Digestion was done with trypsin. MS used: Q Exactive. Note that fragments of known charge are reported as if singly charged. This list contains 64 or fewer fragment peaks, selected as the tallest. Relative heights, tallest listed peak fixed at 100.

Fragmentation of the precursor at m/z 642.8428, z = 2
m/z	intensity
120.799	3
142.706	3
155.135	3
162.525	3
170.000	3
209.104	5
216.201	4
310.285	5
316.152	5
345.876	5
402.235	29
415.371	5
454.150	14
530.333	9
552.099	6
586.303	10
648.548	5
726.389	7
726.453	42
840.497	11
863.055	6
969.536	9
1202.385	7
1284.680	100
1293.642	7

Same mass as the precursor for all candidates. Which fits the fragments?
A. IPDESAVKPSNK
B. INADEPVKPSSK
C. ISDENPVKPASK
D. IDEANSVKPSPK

C, sequence ISDENPVKPASK.

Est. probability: 99%
Peaks accounted for: 402.235 -> y4, 530.333 -> y5, 726.453 -> y7, 840.497 -> y8, 969.536 -> y9, 586.303 -> y11++, 316.152 -> b3, 1284.680 -> p